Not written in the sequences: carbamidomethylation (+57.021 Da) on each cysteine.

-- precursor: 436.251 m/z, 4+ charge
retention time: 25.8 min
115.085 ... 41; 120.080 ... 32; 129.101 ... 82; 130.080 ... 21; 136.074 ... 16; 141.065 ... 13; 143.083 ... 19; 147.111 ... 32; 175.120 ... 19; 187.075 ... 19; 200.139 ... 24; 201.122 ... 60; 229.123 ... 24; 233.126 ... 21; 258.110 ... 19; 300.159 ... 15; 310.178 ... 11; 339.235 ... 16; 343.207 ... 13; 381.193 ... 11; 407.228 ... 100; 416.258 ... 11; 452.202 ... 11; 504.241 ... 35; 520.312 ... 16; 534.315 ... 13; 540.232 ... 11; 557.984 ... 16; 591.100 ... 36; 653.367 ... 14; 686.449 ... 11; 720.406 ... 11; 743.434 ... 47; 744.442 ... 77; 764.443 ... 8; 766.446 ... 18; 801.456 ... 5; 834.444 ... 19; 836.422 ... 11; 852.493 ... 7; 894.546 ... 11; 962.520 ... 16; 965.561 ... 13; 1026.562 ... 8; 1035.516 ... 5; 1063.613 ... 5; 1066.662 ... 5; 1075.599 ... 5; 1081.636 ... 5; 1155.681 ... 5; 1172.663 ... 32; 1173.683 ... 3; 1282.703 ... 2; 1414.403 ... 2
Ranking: {"AADLAKPLKDAQIPYK": "50%", "AADLAKPIKDAQIPYK": "50%"}
Mass alone cannot separate the I and L versions.
Precursor neutral mass: 1740.975 Da
Peak identities under the best match: a2 (115.085), y1-H2O (129.101), Imm-Y (136.074), b2 (143.083), y1 (147.111), b3 (258.110), y2 (310.178), y3 (407.228), y4 (520.312), y7 (834.444), y8 (962.520), y9 (1075.599), y10 (1172.663)

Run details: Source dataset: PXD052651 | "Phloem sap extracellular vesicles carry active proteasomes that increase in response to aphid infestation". Organism of origin: Cucumis melo var. momordica. Experimental condition: material: phloem sap extracellular vesicles. Proteins were subjected to digestion with trypsin. Acquisition instrument: TripleTOF 5600.